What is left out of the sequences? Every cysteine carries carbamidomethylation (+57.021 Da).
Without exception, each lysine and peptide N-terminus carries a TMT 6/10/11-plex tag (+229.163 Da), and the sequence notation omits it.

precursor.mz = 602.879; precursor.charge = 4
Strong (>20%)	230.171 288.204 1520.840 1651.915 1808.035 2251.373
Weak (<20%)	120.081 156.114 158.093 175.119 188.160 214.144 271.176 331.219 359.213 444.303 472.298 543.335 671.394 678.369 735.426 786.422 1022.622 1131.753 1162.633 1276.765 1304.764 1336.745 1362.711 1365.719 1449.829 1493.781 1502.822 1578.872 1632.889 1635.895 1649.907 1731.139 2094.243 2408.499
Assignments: 230.171 whole tag; 678.369 b4; 1131.753 y6; 1731.139 y9; 2408.499 parent
Possible sequences:
1. GYLDKLEPSKITK: weak

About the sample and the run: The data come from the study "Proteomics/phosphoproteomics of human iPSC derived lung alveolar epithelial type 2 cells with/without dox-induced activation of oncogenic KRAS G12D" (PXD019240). Sample from Homo sapiens. Recorded for this sample: strain: iPSC line with NKX2-1 GFP and SFTPC tdTomato reporters; material: iPSC-derived alveolar epithelial type 2 cells; genotype: doxycycline-inducible KRAS G12D in AAVS1; extract: whole proteome; tmt mix: doxycycline vs vehicle. The protease here was trypsin. Data were collected on Q Exactive HF-X. Multiply charged fragments may be listed at their singly charged m/z, since the data were charge-deconvoluted.